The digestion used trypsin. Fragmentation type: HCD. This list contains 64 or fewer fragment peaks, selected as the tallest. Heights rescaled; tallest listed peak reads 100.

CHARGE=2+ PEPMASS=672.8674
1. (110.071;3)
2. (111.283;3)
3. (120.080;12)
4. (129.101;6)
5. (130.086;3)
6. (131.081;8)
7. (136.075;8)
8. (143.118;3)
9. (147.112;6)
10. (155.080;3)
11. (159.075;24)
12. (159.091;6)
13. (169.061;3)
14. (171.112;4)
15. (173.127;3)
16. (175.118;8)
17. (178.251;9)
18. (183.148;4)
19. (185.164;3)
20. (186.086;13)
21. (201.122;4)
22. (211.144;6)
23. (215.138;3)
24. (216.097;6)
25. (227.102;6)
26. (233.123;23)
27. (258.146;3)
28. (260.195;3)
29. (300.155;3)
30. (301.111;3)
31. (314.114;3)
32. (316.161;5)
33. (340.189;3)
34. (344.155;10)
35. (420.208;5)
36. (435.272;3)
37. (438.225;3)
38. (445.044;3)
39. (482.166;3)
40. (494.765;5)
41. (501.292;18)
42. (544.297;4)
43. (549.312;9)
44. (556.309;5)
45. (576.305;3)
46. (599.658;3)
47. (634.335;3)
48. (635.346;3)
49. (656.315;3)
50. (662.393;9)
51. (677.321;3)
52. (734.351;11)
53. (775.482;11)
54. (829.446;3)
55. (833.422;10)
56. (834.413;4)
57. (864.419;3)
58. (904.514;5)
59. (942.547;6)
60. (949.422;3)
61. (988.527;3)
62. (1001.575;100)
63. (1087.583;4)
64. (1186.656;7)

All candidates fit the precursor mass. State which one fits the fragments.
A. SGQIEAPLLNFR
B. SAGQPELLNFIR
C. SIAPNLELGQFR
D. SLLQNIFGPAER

Choice B (SAGQPELLNFIR).

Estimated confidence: 99%
Ion assignments:
| m/z | ion |
|---|---|
| 175.118 | y1 |
| 435.272 | y3 |
| 549.312 | y4 |
| 662.393 | y5 |
| 775.482 | y6 |
| 904.514 | y7 |
| 1001.575 | y8 |
| 501.292 | y8(2+) |
| 1186.656 | y10 |
| 159.075 | b2 |
| 216.097 | b3 |
| 344.155 | b4 |
| 556.309 | y9-H2O(2+) |
| 131.081 | a2 |
| 316.161 | a4 |
| 186.086 | int. GQ |
| 227.102 | int. PE |
| 120.080 | imm F |